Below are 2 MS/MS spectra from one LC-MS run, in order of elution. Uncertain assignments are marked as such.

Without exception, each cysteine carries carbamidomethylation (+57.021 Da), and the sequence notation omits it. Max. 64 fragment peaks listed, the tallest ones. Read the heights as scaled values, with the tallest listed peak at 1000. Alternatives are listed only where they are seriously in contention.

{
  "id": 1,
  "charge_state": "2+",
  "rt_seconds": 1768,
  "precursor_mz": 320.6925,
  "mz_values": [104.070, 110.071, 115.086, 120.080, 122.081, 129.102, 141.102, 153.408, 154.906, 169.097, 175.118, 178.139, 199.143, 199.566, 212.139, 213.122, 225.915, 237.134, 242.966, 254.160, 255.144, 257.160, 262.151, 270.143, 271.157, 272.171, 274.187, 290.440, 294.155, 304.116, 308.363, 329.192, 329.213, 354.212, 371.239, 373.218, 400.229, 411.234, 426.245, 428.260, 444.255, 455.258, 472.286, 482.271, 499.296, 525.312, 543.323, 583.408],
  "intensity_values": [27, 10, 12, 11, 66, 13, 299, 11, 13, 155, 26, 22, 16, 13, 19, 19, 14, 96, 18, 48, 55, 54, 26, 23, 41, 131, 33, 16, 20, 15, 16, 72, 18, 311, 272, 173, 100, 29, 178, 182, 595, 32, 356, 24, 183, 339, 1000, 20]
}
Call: unassigned

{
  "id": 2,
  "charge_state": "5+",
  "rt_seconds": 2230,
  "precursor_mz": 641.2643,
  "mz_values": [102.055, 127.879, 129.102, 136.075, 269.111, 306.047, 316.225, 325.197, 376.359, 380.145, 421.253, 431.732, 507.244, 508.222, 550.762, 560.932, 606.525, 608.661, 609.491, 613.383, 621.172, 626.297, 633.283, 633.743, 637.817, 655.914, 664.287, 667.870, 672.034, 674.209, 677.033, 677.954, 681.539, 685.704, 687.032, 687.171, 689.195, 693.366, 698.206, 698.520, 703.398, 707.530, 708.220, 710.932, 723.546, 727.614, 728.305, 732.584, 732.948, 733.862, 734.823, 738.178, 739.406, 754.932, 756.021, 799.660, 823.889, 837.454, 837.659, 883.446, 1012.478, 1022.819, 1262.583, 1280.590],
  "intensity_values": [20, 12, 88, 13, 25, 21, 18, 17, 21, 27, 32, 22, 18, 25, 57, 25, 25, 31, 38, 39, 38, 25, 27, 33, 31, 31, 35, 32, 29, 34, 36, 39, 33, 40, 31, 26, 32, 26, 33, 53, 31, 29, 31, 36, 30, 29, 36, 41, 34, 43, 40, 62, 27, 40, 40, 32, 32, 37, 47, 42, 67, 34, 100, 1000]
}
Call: no confident match

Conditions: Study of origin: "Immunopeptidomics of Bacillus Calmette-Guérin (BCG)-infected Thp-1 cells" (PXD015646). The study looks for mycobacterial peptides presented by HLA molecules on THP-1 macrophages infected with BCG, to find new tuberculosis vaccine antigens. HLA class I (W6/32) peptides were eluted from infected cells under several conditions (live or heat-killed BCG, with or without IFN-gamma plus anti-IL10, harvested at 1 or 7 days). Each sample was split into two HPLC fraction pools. The sample: organism: Homo sapiens infected with Mycobacterium bovis BCG; strain: THP-1; material: macrophage-like cells (PMA-differentiated); treatment: infection with BCG-GFP; extract: HLA class I-bound peptides (W6/32 immunoprecipitation); fraction: pooled odd HPLC fractions. These peptides were analyzed without prior protease digestion. Tandem mass spectra were obtained on Orbitrap Fusion Lumos.